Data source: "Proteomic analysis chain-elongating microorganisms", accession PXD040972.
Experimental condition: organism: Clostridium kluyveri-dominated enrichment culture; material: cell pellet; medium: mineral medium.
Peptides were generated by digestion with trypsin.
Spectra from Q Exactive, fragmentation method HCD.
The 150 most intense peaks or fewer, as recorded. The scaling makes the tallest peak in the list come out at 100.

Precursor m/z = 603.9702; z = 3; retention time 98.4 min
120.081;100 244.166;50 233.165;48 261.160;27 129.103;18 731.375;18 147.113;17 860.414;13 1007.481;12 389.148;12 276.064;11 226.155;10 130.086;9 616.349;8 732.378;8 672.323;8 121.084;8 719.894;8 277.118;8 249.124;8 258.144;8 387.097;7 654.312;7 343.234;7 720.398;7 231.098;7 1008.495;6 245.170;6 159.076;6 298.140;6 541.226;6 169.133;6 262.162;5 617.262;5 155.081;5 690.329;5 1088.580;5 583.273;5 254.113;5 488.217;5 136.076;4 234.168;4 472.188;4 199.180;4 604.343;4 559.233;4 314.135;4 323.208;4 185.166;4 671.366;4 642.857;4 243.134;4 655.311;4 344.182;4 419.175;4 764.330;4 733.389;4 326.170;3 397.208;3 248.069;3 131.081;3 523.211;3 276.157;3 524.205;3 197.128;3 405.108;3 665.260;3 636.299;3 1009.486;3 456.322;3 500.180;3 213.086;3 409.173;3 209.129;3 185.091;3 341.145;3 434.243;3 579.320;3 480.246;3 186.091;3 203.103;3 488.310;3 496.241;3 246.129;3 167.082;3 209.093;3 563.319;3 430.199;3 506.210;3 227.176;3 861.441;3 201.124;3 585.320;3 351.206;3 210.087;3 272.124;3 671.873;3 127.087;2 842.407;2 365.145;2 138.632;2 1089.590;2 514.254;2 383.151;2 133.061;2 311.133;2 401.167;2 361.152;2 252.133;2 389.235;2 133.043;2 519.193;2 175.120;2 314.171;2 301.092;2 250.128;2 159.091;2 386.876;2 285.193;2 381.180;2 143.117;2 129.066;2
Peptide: ASSTTELIFEN(deam)C(cam)IVPK - 99%
Modified residues: deamidation on N11 and carbamidomethylation on C12 | Elemental formula: C79H128N18O28S | Matched intensity: 47% | Bond coverage: 10 of 15 | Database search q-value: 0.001
Interpreted peaks:
Imm-F	120.081
y2	244.166
y1-H2O	129.103
y6	731.375
y1	147.113
y7	860.414
y8	1007.481
int(N(deam)C(cam)I)	389.148
y2-H2O	226.155
y1-NH3	130.086
y5	616.349
y6 isotope	732.378
b7-H2O	672.323
Imm-F isotope	121.084
int(EN(deam)C(cam)-H2O)	387.097
y3	343.234
y2 isotope	245.170
b2	159.076
b7	690.329
int(N(deam)C(cam)IV)	488.217
b6-H2O	559.233
int(TEL)	344.182
int(STTE)	419.175
int(TEL-H2O)	326.170
a2	131.081
int(EN(deam)C(cam))	405.108
y4	456.322
y7-H2O	842.407
Imm-C(cam)	133.043